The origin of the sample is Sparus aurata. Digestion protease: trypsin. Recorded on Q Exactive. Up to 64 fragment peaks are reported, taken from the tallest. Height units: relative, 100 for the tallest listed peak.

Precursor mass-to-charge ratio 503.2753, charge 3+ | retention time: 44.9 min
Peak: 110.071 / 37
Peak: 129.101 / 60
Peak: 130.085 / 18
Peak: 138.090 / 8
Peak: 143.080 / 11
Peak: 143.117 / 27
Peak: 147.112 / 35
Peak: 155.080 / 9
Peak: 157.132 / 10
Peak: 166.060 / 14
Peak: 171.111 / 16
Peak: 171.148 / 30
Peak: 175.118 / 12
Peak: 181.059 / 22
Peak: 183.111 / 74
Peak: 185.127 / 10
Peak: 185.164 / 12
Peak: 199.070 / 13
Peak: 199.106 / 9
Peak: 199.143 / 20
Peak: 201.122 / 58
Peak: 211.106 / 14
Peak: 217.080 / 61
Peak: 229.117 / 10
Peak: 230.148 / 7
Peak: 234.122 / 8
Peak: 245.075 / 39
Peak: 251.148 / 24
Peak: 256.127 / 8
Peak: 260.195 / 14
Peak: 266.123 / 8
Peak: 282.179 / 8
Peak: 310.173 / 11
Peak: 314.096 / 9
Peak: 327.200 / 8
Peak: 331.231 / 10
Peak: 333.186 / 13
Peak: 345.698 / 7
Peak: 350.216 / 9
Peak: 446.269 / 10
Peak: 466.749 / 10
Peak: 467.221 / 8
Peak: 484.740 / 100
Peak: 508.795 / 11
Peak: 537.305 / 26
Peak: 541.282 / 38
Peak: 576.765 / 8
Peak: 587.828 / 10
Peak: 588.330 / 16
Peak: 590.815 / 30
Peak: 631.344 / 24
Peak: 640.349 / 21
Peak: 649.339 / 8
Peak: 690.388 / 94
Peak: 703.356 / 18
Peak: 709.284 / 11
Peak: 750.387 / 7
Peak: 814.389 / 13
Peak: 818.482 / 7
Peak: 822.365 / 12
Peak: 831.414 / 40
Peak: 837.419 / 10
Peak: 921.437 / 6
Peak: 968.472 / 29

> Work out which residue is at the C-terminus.
Residue: lysine (K).

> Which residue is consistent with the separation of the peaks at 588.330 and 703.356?
The spacing comes out at 115.026. That corresponds to aspartate (D), residue mass 115.027.

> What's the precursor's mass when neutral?
It is 1506.804 Da, since (m/z − 1.00728) × 3 gives that value.

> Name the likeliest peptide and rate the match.
EVVVIHQDQEALK (99%)

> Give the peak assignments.
110.071 imm(H), 129.101 y_1-18, 130.085 y_1-17, 147.112 y_1, 201.122 a_2, 211.106 b_2-18, 229.117 b_2, 260.195 y_2, 310.173 b_3-18, 331.231 y_3, 350.216 internal-VIH, 484.740 y_8^2, 541.282 y_9^2, 588.330 y_5, 590.815 y_10^2, 631.344 y_11-18^2, 640.349 y_11^2, 703.356 y_6, 814.389 y_7-17, 831.414 y_7, 968.472 y_8
Further peaks fit a co-eluting peptide: DESTGPTKPFITGR (3+), giving 175.118 y_1, 245.075 b_2, 333.186 y_3, 446.269 y_4, 690.388 y_6, 818.482 y_7